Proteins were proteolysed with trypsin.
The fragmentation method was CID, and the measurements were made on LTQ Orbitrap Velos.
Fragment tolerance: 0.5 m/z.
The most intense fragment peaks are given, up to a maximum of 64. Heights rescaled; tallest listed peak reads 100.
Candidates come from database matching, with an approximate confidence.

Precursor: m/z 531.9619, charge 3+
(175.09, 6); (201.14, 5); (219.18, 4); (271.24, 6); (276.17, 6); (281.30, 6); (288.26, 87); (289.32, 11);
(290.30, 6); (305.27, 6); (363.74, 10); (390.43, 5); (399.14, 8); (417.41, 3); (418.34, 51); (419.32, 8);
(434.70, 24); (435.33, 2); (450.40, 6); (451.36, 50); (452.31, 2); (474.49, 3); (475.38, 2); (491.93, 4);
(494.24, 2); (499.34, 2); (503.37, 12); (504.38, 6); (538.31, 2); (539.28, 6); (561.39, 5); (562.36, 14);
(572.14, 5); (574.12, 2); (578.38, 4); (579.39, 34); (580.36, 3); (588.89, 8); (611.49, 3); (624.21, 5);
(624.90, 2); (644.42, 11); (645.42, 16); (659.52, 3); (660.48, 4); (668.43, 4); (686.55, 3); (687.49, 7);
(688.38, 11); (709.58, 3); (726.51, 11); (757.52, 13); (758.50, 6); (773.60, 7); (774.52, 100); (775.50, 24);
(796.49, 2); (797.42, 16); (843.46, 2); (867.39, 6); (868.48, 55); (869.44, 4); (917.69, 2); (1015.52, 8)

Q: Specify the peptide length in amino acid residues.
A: Its length is 8 residues.

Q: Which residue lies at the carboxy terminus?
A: Lysine (K)

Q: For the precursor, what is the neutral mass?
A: The calculation (m/z − 1.00728) × 3 returns 1592.864 Da.

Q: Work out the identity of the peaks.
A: 451.36 [y1 +K[+304.2054]], 579.39 [y2 +Q], 726.51 [y3 +F], 363.74 [y3++], 539.28 [b2 +[+304.2054]-SF], 668.43 [b3 +E], 868.48 [b5 +EA], 434.70 [b5++], 1015.52 [b6 +F], 561.39 [y2-H2O], 562.36 [y2-NH3], 399.14 [b4++ or y4++], 797.42 [b4 or y4], 452.31 [y1 13C], 580.36 [y2 13C], 869.44 [b5 13C]

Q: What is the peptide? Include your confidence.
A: [+304.2054]-SFEEAFQK[+304.2054]
Confidence: 99%

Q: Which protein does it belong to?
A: Multifunctional protein CAD (Cad, A0A8I5ZMM2, Rattus norvegicus), residues 850 to 857.

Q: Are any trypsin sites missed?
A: Missed cleavages: none.